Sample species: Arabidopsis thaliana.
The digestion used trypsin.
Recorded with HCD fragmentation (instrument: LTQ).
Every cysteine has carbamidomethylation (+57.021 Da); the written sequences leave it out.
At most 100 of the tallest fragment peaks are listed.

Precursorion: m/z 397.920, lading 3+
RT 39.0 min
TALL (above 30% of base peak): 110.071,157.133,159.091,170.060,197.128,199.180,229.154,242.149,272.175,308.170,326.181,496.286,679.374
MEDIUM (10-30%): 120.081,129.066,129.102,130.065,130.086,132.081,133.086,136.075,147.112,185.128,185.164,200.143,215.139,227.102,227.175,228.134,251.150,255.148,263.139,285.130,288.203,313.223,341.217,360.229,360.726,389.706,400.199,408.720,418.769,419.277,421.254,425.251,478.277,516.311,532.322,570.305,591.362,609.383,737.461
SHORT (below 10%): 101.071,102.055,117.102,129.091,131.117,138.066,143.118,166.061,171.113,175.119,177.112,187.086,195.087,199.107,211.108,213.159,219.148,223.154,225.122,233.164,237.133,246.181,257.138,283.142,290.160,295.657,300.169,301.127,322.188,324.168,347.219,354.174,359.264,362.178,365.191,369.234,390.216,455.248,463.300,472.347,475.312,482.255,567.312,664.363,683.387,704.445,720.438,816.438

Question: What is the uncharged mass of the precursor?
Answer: Taking the proton mass 1.00728 off the m/z and then multiplying by 3 gives 1190.738 Da.

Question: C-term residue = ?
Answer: Lysine [K].

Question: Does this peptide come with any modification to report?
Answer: None to report.

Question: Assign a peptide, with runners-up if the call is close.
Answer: {"EILVQHLLVK": "very strong"}

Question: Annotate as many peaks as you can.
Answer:
101.071,immonium Q
102.055,a1
110.071,immonium H
129.102,y1-H2O
130.086,y1-NH3
147.112,y1
215.139,a2
225.122,b2-H2O
229.154,y2-NH3
246.181,y2
341.217,internal LVQ
359.264,y3
360.726,y6-NH3++
365.191,internal VQH
369.234,y6++
418.769,y7++
463.300,internal HLLV
472.347,y4
475.312,y8++
478.277,internal LVQH
720.438,y6-NH3
737.461,y6